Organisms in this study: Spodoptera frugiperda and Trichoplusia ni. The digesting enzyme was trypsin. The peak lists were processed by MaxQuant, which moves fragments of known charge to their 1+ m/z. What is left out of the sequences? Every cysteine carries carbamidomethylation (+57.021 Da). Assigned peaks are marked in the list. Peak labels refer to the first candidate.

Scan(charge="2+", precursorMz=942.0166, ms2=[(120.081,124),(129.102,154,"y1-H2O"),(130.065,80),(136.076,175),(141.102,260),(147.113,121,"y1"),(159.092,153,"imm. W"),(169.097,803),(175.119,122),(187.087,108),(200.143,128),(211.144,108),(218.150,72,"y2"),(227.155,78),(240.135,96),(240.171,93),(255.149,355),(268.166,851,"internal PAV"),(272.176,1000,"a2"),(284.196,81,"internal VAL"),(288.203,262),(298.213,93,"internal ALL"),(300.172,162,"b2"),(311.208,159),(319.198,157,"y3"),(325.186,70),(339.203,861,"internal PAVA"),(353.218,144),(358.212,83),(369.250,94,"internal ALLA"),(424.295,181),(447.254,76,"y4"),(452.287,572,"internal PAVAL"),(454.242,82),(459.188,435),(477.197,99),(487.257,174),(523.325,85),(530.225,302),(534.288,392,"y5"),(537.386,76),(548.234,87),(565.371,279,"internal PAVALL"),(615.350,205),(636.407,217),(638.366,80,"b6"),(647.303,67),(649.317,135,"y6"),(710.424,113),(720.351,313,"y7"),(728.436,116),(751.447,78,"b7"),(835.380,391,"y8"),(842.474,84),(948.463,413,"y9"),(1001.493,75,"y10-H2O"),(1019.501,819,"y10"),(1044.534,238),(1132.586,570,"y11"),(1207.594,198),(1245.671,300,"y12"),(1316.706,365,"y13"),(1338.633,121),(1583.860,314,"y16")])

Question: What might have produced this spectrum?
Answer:
1. WIPAVALLALDADSQTAK (high, 99%)

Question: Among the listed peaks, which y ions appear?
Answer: y1, y2, y3, y4, y5, y6, y7, y8, y9, y10, y11, y12, y13 and y16.

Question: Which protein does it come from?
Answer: Uncharacterized protein LOC118273926 (LOC118273926, A0A9R0ENP6, Spodoptera frugiperda), residues 1331 to 1348 (not unique: other genes encoding it, 1).

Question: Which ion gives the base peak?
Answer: The annotation at m/z 272.176 is a2, which stands for the first 2 residues (WI), charge 1+, minus CO.